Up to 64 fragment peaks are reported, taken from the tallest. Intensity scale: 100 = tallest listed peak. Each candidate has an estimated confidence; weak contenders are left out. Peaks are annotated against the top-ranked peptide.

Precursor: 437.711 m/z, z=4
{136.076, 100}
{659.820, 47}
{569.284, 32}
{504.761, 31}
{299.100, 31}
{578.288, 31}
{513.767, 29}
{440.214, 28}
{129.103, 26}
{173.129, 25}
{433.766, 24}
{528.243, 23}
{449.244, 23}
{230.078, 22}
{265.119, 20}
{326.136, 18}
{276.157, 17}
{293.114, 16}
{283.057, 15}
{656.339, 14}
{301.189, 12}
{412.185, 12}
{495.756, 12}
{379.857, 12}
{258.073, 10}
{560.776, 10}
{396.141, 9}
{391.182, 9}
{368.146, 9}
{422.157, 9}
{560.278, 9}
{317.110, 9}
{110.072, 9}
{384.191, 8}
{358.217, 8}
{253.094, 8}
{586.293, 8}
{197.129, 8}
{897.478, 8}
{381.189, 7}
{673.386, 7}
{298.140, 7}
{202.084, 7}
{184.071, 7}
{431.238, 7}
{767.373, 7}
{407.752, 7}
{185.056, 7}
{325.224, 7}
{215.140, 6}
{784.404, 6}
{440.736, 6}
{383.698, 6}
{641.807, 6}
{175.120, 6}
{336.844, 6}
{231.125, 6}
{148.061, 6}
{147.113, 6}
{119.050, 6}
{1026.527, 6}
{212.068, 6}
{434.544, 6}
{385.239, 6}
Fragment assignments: 110.072 imm. H, 136.076 imm. Y, 148.061 y1, 202.084 a2, 212.068 b2-18, 230.078 b2, 253.094 int(HD), 265.119 int(YE-28), 276.157 y2, 293.114 int(YE), 299.100 b3-18, 317.110 b3, 381.189 int(KHD), 383.698 y6-18^2, 384.191 y6-17^2, 391.182 y3, 412.185 b4-18, 422.157 int(YEE), 440.214 y10^3, 440.736 y7-17^2, 449.244 y7^2, 504.761 y8-18^2, 513.767 y8^2, 528.243 y4, 569.284 y9-18^2, 578.288 y9^2, 656.339 y5, 659.820 y10^2, 767.373 y6-17, 784.404 y6, 897.478 y7, 1026.527 y8
Candidates, best first:
1. NDSIYEELQKHDKE - 99%
Modified residues: none
Calculated monoisotopic mass: 1746.8061 Da
Explained intensity: 65%
Backbone bonds with an ion: 12 of 13
Organism: Homo sapiens
Residues whose order the peaks leave open: N1-D2

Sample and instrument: Taxonomy: Homo sapiens. Fragmentation = HCD.